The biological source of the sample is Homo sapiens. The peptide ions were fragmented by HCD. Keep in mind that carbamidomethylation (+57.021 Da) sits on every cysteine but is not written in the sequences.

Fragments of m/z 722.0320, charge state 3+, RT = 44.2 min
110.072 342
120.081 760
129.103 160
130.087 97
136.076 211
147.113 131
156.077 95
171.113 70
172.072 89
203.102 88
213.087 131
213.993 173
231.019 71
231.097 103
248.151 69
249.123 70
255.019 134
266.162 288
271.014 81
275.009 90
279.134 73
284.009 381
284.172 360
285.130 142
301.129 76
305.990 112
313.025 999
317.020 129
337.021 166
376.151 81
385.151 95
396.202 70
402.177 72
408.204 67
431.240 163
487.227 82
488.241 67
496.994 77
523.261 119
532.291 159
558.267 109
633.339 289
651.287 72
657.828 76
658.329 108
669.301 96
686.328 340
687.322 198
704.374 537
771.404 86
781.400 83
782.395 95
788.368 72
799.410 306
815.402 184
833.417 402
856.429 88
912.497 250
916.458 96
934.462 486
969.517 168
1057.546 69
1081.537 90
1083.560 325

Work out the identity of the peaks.
147.113 y_1; 284.172 y_2; 431.240 y_3; 532.291 y_4; 633.339 y_5; 704.374 y_6; 833.417 y_7; 934.462 y_8; 1081.537 y_9; 171.113 b_2; 523.261 b_5; 686.328 b_6; 799.410 b_7; 912.497 b_8; 969.517 b_9; 1083.560 b_10; 129.103 y_1-H2O; 130.087 y_1-NH3; 266.162 y_2-H2O; 815.402 y_7-H2O; 408.204 y_7-H2O++; 916.458 y_8-H2O; 669.301 b_6-NH3; 781.400 b_7-H2O; 782.395 b_7-NH3; 657.828 b_12-NH3++; 658.329 a_6; 172.072 int. GN; 203.102 int. TT; 213.087 int. TE-H2O; 231.097 int. TE; 249.123 int. FT; 301.129 int. HY; 402.177 int. THY; 110.072 H immonium; 120.081 F immonium; 136.076 Y immonium

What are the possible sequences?
LGNTHYLLGNFTEATTFHK, very strong

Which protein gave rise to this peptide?
G-protein-signaling modulator 1 (GPSM1, Q86YR5), residues 215 to 233.

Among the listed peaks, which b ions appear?
b2, b5, b6, b7, b8, b9 and b10.

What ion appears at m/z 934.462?
The ion observed at m/z 934.462 is y_8. It represents the last 8 residues (TEATTFHK), charge 1+.

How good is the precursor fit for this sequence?
Compared with the calculated m/z (722.0322), the error amounts to -0.3 ppm.